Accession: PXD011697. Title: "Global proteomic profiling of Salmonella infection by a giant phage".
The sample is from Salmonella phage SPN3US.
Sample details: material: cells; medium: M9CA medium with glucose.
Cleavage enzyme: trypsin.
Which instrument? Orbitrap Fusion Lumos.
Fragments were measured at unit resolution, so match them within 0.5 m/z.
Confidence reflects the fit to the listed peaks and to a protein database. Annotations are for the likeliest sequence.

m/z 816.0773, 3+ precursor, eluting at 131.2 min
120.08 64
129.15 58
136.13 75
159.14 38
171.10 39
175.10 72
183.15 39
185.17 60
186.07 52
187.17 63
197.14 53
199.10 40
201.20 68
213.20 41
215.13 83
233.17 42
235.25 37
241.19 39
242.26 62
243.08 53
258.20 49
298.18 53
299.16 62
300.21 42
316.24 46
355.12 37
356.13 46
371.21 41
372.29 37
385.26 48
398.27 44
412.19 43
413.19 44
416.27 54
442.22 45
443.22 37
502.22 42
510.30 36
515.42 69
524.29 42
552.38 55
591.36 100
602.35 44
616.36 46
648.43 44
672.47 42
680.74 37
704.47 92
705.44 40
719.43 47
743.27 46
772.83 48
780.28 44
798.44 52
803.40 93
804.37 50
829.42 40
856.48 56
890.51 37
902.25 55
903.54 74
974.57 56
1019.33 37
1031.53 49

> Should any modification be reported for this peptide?
No, there is none to report.

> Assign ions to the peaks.
175.10	y(1) +R
591.36	y(5)
704.47	y(6) +I
803.40	y(7) +V
1031.53	y(9) +EV
616.36	y(11)^2 +EA
743.27	b(6)
856.48	b(7) +I
772.83	b(14)^2
215.13	a(2)
136.13	immonium Y
705.44	y(6) isotope
804.37	y(7) isotope

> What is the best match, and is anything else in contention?
ELHEYAIANSSEAEVVISEISR, probability 99%

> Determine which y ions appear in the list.
y1, y5, y6, y7, y9 and y11.